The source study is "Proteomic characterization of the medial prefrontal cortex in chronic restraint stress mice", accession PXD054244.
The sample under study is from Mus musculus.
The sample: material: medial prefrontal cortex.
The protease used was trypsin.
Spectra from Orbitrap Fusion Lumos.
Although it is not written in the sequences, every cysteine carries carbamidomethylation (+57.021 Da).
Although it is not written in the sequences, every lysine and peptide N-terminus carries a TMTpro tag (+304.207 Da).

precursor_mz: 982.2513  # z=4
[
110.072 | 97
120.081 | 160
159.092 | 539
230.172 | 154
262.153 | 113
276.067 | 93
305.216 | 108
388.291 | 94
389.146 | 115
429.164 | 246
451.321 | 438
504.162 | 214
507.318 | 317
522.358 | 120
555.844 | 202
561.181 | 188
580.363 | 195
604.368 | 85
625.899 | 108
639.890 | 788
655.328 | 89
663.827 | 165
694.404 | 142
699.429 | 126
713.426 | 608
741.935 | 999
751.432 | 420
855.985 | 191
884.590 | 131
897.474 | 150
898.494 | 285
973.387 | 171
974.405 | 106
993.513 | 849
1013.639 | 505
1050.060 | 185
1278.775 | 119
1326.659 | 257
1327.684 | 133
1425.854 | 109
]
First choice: FKEPPAFGPMCDLLWSDPSEDFGNEK
Reliability: very high
Could also be: none close
Molecular formula: C160[13C]21H268N34[15N]6O52S2
Monoisotopic mass: 3924.9524 Da
Precursor error: +6.0 ppm
Measured neutral mass: 3924.976 Da
Annotation: b8++ = 741.94; b12++ = 993.51; b6++ = 639.89; b7++ = 713.43; imm(W) = 159.09; b3 = 1013.64; y1 = 451.32; y4 = 751.43; b3++ = 507.32; y5 = 898.49; y9 = 1326.66; internal DPSE = 429.16; internal PMCD = 504.16; b4++ = 555.84; y2 = 580.36; b10++ = 855.99; b13++ = 1050.06; y9++ = 663.83; imm(F) = 120.08; y3 = 694.40; b2 = 884.59; b6 = 1278.78; internal WSD = 389.15; b7 = 1425.85; whole tag = 305.22; internal CD = 276.07; y9-NH3++ = 655.33; b5++ = 604.37